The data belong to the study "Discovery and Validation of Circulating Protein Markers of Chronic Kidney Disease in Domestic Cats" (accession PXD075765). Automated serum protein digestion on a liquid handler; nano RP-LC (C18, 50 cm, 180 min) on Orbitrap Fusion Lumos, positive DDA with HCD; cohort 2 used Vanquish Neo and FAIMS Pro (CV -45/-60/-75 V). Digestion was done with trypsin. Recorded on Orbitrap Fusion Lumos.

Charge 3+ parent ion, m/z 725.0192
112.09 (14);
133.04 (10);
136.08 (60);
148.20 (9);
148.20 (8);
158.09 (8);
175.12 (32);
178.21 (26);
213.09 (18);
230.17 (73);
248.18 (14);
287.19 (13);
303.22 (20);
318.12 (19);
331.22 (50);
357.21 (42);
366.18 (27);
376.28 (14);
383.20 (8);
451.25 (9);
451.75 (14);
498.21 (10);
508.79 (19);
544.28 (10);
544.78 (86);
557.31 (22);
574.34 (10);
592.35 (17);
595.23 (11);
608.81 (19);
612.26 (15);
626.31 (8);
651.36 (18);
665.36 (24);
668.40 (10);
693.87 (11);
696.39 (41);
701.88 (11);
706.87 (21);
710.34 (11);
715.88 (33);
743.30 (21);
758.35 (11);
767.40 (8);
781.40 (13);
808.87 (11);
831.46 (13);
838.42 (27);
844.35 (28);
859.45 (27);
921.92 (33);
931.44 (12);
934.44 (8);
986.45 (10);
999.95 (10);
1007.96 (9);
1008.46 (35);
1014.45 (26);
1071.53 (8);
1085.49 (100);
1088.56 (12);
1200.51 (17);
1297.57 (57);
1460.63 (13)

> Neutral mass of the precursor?
Multiplying (m/z − 1.00728) by 3 gives a neutral mass of 2172.036 Da.

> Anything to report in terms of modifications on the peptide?
Yes (a TMT 6/10/11-plex tag on the N-terminus and carbamidomethylation on C15).

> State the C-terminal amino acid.
Arginine, R.

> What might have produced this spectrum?
[+229.1629]-TPERYPDAGLTMNYC[+57.0215]R (99%)

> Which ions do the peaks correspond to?
112.09 (immonium R-NH3) | 133.04 (immonium C(cam)) | 136.08 (immonium Y) | 158.09 (y1-NH3) | 175.12 (y1) | 213.09 (internal PD) | 230.17 (whole tag) | 303.22 (a1) | 318.12 (y2-NH3) | 331.22 (b1) | 357.21 (b4^2+) | 383.20 (internal PER) | 498.21 (y3) | 544.78 (b7^2+) | 557.31 (b3) | 595.23 (y4-NH3) | 608.81 (b9^2+) | 612.26 (y4) | 665.36 (b10^2+) | 696.39 (b4-NH3) | 706.87 (b11-H2O^2+) | 715.88 (b11^2+) | 743.30 (y5) | 758.35 (internal PERYPD) | 781.40 (b12^2+) | 808.87 (y13^2+) | 838.42 (b13^2+) | 844.35 (y6) | 859.45 (b5-NH3) | 921.92 (y15^2+) | 1014.45 (y8) | 1071.53 (b7-NH3) | 1085.49 (y9) | 1088.56 (b7) | 1200.51 (y10) | 1297.57 (y11) | 1460.63 (y12)